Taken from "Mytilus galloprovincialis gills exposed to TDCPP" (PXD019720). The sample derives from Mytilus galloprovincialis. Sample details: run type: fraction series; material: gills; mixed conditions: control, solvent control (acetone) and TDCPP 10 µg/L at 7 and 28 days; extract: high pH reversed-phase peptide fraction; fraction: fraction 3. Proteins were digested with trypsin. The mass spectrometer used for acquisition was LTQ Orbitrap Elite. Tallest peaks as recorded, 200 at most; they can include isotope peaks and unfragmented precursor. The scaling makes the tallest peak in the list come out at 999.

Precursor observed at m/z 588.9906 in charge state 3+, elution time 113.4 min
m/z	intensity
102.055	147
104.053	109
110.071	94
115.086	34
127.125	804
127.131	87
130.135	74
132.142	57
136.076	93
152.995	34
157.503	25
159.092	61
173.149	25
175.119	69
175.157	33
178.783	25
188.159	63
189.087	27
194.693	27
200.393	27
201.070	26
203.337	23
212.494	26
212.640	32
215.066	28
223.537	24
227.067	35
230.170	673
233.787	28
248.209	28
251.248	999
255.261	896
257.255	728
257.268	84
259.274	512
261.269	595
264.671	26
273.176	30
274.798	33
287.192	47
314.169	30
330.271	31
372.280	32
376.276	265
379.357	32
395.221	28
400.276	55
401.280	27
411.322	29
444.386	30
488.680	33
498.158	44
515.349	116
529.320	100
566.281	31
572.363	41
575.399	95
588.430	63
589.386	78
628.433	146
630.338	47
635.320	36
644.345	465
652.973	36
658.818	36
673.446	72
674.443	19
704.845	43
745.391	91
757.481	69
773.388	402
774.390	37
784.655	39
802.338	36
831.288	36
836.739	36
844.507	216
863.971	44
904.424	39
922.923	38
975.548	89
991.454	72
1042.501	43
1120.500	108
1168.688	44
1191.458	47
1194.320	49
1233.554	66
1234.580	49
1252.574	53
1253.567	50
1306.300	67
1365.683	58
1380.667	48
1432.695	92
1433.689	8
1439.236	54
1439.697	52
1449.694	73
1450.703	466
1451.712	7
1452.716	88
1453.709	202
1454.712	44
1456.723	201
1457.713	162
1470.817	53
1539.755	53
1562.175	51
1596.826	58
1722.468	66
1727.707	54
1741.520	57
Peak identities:
376.276	y_1+ +K[TMT6plex]
1365.683	y_9+
287.192	b_1+ +[TMT6plex]-G
400.276	b_2+ +L
529.320	b_3+ +E
644.345	b_4+ +D
773.388	b_5+ +E
904.424	b_6+ +M
991.454	b_7+ +S
1120.500	b_8+ +E
515.349	y_2-NH3+
628.433	y_3-NH3+
757.481	y_4-NH3+
844.507	y_5-NH3+
975.548	y_6-NH3+
372.280	a_2+
745.391	a_5+
102.055	immonium E
104.053	immonium M
230.170	whole tag
127.125	reporter
127.131	reporter
130.135	reporter
401.280	b_2+ 13C
774.390	b_5+ 13C
Leading candidate: [TMT6plex]-GLEDEMSELRK[TMT6plex]
Reliability: 0.99
Lower-ranked matches: none
Mass error: +0.4 ppm | Share of listed intensity explained: 34% | Bond coverage: 9 of 10 | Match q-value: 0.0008 | Taxon: Mytilus galloprovincialis | Measured neutral mass: 1763.950 Da